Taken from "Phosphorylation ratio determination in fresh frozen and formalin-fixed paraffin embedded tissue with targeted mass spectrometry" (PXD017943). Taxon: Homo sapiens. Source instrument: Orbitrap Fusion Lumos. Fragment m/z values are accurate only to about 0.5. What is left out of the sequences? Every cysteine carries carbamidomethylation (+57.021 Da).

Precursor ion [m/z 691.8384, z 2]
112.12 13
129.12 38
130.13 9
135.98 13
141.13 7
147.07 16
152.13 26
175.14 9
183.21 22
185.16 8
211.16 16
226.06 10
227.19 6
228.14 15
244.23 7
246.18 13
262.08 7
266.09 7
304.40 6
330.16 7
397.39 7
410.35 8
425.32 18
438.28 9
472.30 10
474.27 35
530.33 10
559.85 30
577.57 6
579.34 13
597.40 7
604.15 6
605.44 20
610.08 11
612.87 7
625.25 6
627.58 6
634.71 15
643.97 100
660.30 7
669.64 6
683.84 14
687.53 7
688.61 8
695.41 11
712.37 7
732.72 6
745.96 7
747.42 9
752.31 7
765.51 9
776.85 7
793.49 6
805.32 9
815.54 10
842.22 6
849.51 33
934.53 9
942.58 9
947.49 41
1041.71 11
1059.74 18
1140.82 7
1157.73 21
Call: not identified
Measured neutral mass: 1381.662 Da